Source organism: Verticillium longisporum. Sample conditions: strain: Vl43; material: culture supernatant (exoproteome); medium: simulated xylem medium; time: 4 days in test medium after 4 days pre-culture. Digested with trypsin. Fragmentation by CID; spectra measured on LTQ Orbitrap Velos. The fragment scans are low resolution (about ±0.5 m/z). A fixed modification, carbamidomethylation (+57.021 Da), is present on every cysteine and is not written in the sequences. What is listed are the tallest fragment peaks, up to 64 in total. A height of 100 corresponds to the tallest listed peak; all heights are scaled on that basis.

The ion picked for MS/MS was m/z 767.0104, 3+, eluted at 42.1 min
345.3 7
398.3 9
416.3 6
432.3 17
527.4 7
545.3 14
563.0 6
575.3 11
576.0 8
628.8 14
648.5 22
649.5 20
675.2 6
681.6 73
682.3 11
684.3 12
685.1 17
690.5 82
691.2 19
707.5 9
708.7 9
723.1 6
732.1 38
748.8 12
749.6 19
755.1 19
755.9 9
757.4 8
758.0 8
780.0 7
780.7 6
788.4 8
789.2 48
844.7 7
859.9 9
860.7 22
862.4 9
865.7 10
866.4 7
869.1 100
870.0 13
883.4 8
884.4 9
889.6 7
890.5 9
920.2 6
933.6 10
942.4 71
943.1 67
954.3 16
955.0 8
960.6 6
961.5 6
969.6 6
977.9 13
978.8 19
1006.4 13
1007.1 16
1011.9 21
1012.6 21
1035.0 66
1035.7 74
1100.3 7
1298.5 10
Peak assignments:
707.5	y7
575.3	y11^2+
681.6	y13^2+ +PD
732.1	y14^2+ +T
789.2	y15^2+ +N
869.1	y16^2+ +C
942.4	y17^2+ +F
628.8	y17^3+
977.9	y18^2+ +A
1006.4	y19^2+ +G
1035.0	y20^2+ +G
690.5	y20^3+
345.3	b4
416.3	b5 +A
563.0	b6 +F
1012.6	b20^2+
780.0	y15-H2O^2+
859.9	y16-H2O^2+
933.6	y17-H2O^2+
545.3	b6-H2O
920.2	b9-H2O
Putative peptide: TEGGAFCNTPDSAFHFGGVATR (almost certain)
Chemical formula: C99H143N29O33S | Error: -1.3 ppm | Matched intensity: 51% | Cleavages seen: 11 of 21 | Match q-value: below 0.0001 | Neutral mass: 2298.009 Da | Stretches of unproven order: T1-E2, P10-D11, S12-H15, F16-A20, T21-R22